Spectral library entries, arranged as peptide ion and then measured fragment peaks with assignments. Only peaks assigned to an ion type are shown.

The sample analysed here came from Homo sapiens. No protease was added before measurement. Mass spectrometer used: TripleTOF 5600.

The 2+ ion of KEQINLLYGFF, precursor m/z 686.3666
86.098 : 18 imm(L/I)
120.081 : 100 imm(F)
136.077 : 22 imm(Y)
166.086 : 32 y1
177.103 : 33 GF-CO internal
205.095 : 7 GF internal
221.092 : 12 YG internal
228.135 : 8 IN internal
313.151 : 22 y2
341.218 : 14 INL internal
363.715 : 6 b6++
533.229 : 5 y4
596.303 : 10 b5-NH3
613.330 : 20 b5
698.417 : 11 a6
708.397 : 6 b6-H2O
709.378 : 7 b6-NH3
726.411 : 31 b6
821.483 : 6 b7-H2O
822.471 : 6 b7-NH3
839.499 : 58 b7
984.564 : 6 b8-H2O
1002.557 : 17 b8
1041.555 : 7 b9-H2O
1059.570 : 55 b9
1206.645 : 10 b10
How sure: very strong

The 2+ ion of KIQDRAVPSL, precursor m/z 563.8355
70.068 : 17 imm(P)
84.081 : 33 imm(K-NH3)
86.099 : 7 imm(L/I)
316.191 : 55 y3
321.194 : 8 b5++
712.405 : 19 b6
757.424 : 10 y7
794.458 : 15 b7-NH3
811.476 : 100 b7
885.489 : 93 y8
978.547 : 8 b9-NH3
998.566 : 55 y9
How sure: very strong

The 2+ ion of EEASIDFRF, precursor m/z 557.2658
102.056 : 17 a1
231.099 : 61 a2
241.085 : 81 b2-H2O
259.090 : 25 b2
312.120 : 25 b3-H2O
322.187 : 13 y2
399.150 : 27 b4-H2O
469.258 : 100 y3
584.286 : 61 y4
697.376 : 47 y5
784.400 : 48 y6
855.433 : 77 y7
How sure: very strong

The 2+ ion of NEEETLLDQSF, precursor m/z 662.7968
86.099 : 36 imm(L/I)
227.069 : 27 b2-NH3
244.094 : 100 b2
253.120 : 61 y2
345.142 : 11 a3
355.126 : 13 b3-H2O
357.178 : 22 LDQ internal
363.172 : 16 y3-H2O
373.134 : 37 b3
381.175 : 10 y3
444.209 : 9 LDQS internal
502.173 : 28 b4
585.208 : 19 b5-H2O
603.217 : 30 b5
716.317 : 16 b6
829.383 : 11 b7
944.411 : 15 b8
How sure: very strong

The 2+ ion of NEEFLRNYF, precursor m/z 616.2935
120.082 : 25 imm(F)
136.077 : 40 imm(Y)
166.086 : 33 y1
216.098 : 91 a2
226.086 : 59 b2-H2O
244.093 : 100 b2
329.153 : 20 y2
373.139 : 32 b3
452.227 : 15 b7++
533.742 : 19 b8++
599.289 : 58 y4
712.380 : 51 y5
789.380 : 38 b6
859.452 : 89 y6
886.406 : 43 b7-NH3
903.432 : 53 b7
988.487 : 40 y7
1099.533 : 14 y8-H2O
How sure: very strong

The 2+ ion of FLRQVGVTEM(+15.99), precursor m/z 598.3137
166.052 : 100 y1
233.162 : 14 a2
277.082 : 45 y2-H2O
295.096 : 19 y2
396.143 : 44 y3
417.261 : 14 b3
545.316 : 19 b4
616.390 : 23 a5
644.387 : 30 b5
701.411 : 31 b6
772.485 : 36 a7
800.472 : 65 b7
873.527 : 15 a8
883.520 : 15 b8-H2O
901.528 : 24 b8
1030.544 : 9 y9-H2O
1030.571 : 28 b9
How sure: very strong